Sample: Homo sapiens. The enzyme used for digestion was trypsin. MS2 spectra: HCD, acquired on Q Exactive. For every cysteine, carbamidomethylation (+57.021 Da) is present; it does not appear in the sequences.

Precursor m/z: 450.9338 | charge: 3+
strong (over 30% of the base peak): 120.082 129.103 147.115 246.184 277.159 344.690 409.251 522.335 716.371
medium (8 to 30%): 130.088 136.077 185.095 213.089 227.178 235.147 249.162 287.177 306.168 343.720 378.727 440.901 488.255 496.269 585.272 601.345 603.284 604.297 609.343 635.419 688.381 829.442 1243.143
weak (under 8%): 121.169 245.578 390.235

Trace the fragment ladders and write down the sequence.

The neutral mass is 1349.780 Da for the 3+ precursor at m/z 450.9338.

y ladder, read from the C-terminal end, beginning with water plus a proton (19.018):
y1 147.115: +128.097 = K
y2 246.184: +99.069 = V
y3 409.251: +163.067 = Y
y4 522.335: +113.084 = L/I
y5 635.419: +113.084 = L/I
The gap from the last y ion to the whole peptide (MH+) is 715.37, which corresponds to a gap, not read here

b series, reading in from the N-terminus, initial value a proton (1.007):
b2 213.089: +212.082 = a gap that could be D + P
b4 488.255: +275.166 = a gap that could be F + K
b5 603.284: +115.029 = D
b6 716.371: +113.087 = L/I

Result: <gap 212.082><gap 275.166>DLLLYVK, incomplete where a mass is shown. L = Leu or Ile.

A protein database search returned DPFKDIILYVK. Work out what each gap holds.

- DP: calculated 212.080, observed 212.082
- FK: calculated 275.163, observed 275.166
The peptide's calculated mass is 1349.759 Da.

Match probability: 99%
Peak labels: 147.115 y1, 246.184 y2, 409.251 y3, 522.335 y4, 635.419 y5, 213.089 b2, 488.255 b4, 603.284 b5, 716.371 b6, 129.103 y1-H2O, 130.088 y1-NH3, 585.272 b5-H2O, 185.095 a2, 227.178 int. II, 249.162 int. LY-CO, 277.159 int. LY, 601.345 int. PFKDI, 120.082 Imm-F, 136.077 Imm-Y